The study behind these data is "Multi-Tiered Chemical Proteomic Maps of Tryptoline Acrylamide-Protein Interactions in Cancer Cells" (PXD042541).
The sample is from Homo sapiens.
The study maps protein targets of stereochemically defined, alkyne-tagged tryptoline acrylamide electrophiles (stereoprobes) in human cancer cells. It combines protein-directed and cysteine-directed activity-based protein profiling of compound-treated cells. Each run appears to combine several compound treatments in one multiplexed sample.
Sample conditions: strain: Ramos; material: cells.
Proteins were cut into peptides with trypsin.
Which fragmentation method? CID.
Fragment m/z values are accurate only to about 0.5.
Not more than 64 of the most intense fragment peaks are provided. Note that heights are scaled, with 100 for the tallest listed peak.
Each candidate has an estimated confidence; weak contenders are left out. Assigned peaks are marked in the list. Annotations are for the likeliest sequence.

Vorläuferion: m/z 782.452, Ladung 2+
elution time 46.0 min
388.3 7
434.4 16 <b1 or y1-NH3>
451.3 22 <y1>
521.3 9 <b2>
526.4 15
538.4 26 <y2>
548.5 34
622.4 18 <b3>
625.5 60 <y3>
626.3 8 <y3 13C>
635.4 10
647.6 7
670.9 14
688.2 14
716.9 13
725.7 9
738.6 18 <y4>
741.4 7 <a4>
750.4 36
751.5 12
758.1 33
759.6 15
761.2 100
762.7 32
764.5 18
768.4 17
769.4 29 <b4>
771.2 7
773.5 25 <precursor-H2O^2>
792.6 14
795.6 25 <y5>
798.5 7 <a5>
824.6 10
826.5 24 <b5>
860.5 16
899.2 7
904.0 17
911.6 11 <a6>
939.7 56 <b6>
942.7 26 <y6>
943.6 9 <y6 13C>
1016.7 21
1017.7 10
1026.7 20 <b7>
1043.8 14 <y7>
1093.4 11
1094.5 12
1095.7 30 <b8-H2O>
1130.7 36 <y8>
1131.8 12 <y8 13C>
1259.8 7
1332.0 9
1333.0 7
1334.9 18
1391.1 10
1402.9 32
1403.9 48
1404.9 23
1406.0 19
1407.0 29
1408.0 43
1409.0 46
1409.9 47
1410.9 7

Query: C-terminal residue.
Lysine, K.

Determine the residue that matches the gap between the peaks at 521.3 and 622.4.
Between the peaks lies a gap of 101.1, matching threonine (T), for which the residue mass is 101.0.

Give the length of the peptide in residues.
A total of 9 residues.

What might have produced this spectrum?
[TMTpro]-ESTFGISSK[TMTpro]
Confidence in the match: 99%

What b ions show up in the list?
b2, b3, b4, b5, b6 and b7.